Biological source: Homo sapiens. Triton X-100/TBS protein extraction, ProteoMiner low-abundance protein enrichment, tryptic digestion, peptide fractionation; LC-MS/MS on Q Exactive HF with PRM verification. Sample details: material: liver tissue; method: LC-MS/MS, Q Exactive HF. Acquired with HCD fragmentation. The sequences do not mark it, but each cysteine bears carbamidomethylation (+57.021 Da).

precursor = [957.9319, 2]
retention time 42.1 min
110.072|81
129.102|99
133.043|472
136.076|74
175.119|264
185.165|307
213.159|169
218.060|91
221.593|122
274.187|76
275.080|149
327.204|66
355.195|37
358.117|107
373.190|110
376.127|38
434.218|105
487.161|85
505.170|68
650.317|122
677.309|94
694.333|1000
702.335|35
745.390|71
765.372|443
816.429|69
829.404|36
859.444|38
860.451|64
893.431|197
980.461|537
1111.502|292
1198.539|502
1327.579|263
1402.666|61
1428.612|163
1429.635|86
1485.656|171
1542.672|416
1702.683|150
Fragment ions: 133.043: imm. C(cam), 136.076: imm. Y, 175.119: y1, 185.165: a2, 213.159: b2, 218.060: internal CG, 274.187: y2, 275.080: internal CGG, 373.190: b3, 376.127: internal CGGT, 434.218: y3, 677.309: y5-17, 694.333: y5, 765.372: y6, 893.431: y7, 980.461: y8, 1111.502: y9, 1198.539: y10, 1327.579: y11, 1428.612: y12, 1485.656: y13, 1542.672: y14, 1702.683: y15
Interpretation: VLCGGTESMSQAPYCVR (confidence 0.99)
Molecular formula: C78H127N23O27S3
Precursor error: +3.1 ppm
Explained intensity: 83%
Organism: Homo sapiens
Measured neutral mass: 1913.849 Da